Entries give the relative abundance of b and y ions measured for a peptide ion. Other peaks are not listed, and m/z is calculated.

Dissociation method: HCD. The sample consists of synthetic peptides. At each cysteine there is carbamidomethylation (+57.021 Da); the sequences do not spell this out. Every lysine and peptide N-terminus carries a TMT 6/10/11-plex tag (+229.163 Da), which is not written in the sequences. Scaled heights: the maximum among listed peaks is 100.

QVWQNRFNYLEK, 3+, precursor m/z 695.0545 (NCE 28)
```
#1 [358.23, 100] b1
#2 [376.28, 100] y1
#3 [457.30, 50] b2
#4 [505.32, 50] y2
#5 [618.40, 50] y3
#6 [813.93, 50] y10(2+)
#7 [854.44, 50] b11(2+)
#8 [863.47, 100] y11(2+)
```

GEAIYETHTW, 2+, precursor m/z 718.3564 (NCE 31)
```
#1 [205.10, 8] y1
#2 [287.19, 2] b1
#3 [306.14, 14] y2
#4 [416.23, 8] b2
#5 [443.20, 9] y3
#6 [487.27, 16] b3
#7 [544.25, 6] y4
#8 [565.79, 30] b8(2+)
#9 [600.36, 53] b4
#10 [616.31, 55] b9(2+)
#11 [673.29, 2] y5
#12 [763.42, 38] b5
#13 [892.46, 90] b6
#14 [993.51, 100] b7
#15 [1130.57, 9] b8
```

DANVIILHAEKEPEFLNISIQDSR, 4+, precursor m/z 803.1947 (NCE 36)
```
#1 [175.12, 9] y1
#2 [262.15, 64] y2
#3 [345.20, 4] b1
#4 [377.18, 4] y3
#5 [416.23, 5] b2
#6 [505.24, 9] y4
#7 [530.28, 37] b3
#8 [553.33, 15] b8(2+)
#9 [555.00, 11] b11(3+)
#10 [588.85, 12] b9(2+)
#11 [598.02, 25] b12(3+)
#12 [618.32, 12] y5
#13 [629.35, 97] b4
#14 [653.37, 8] b10(2+)
#15 [673.38, 20] b14(3+)
#16 [705.35, 48] y6
#17 [722.41, 21] b15(3+)
#18 [742.43, 100] b5
#19 [748.06, 15] y17(3+)
#20 [760.10, 15] b16(3+)
#21 [785.76, 4] y18(3+)
#22 [798.11, 27] b17(3+)
#23 [818.44, 19] y7
#24 [823.45, 3] y19(3+)
#25 [832.00, 4] b11(2+)
#26 [835.81, 7] b18(3+)
#27 [855.51, 69] b6
#28 [896.52, 17] b12(2+)
#29 [932.48, 37] y8
#30 [953.02, 12] y14(2+)
#31 [968.60, 45] b7
#32 [1009.57, 11] b14(2+)
#33 [1017.54, 28] y15(2+)
#34 [1045.56, 17] y9
#35 [1053.06, 60] y16(2+)
#36 [1083.10, 7] b15(2+)
#37 [1121.59, 63] y17(2+)
#38 [1139.65, 4] b16(2+)
#39 [1178.13, 21] y18(2+)
#40 [1192.63, 12] y10
#41 [1196.67, 4] b17(2+)
#42 [1234.67, 12] y19(2+)
#43 [1321.67, 3] y11
#44 [1418.73, 33] y12
#45 [1547.77, 5] y13
```

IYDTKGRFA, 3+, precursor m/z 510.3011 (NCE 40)
```
#1 [237.12, 36] y2
#2 [343.25, 76] b1
#3 [393.22, 4] y3
#4 [404.26, 4] y5(2+)
#5 [450.25, 15] y4
#6 [454.78, 100] y6(2+)
#7 [506.32, 30] b2
#8 [512.29, 9] y7(2+)
#9 [540.33, 28] b5(2+)
#10 [568.84, 29] b6(2+)
#11 [593.82, 21] y8(2+)
#12 [621.34, 97] b3
#13 [722.39, 6] b4
#14 [1023.58, 3] y7
#15 [1186.64, 3] y8
```

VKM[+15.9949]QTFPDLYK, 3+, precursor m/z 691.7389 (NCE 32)
```
#1 [329.24, 6] b1
#2 [343.75, 5] b2(2+)
#3 [376.28, 22] y1
#4 [417.27, 5] b3(2+)
#5 [432.76, 18] y5(2+)
#6 [481.30, 9] b4(2+)
#7 [506.29, 5] y6(2+)
#8 [531.82, 34] b5(2+)
#9 [539.34, 23] y2
#10 [605.36, 60] b6(2+)
#11 [652.42, 40] y3
#12 [711.40, 28] b8(2+)
#13 [767.45, 14] y4
#14 [767.94, 6] b9(2+)
#15 [849.47, 5] b10(2+)
#16 [864.50, 100] y5
#17 [872.99, 6] y10(2+)
#18 [1011.57, 18] y6
#19 [1062.64, 3] b5
#20 [1112.62, 6] y7
#21 [1209.71, 6] b6
#22 [1240.68, 2] y8
```